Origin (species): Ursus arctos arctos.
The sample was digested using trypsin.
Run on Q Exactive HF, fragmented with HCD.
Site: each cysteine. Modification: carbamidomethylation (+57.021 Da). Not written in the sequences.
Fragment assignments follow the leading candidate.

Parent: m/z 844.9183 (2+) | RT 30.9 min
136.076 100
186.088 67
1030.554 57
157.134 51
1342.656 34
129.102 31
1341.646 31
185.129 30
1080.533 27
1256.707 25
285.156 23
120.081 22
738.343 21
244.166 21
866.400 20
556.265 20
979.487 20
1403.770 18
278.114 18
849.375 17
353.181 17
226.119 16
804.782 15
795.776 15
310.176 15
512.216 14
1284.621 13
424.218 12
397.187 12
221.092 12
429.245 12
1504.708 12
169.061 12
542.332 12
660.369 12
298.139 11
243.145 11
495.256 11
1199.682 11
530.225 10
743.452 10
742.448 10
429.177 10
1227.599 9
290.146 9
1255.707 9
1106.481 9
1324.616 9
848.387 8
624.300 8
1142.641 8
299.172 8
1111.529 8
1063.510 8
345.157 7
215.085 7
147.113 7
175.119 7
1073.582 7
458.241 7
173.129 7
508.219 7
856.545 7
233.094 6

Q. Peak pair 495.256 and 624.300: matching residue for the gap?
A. Subtraction gives 129.044, which matches the residue mass of glutamate (E) (129.043).

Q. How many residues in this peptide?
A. Peptide length = 15 residues.

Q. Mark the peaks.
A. immonium F 120.081, immonium Y 136.076, a2 157.134, b2 185.129, internal-AN 186.088, internal-YG 221.092, internal-NK 243.145, internal-YGG 278.114, y2 310.176, y3 424.218, y4 495.256, y5 624.300, y6 738.343, y7-H2O 848.387, y7-NH3 849.375, y7 866.400, y8 979.487, y9-NH3 1063.510, y9 1080.533, y10 1227.599, y11 1284.621, y12-NH3 1324.616, y12 1341.646, y12 13C 1342.656, y13 1504.708

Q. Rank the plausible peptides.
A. ALYGGFTIQNEANKY
P(correct): 99%

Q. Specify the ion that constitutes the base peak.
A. Ion immonium Y is the peak at m/z 136.076: the immonium ion of tyrosine.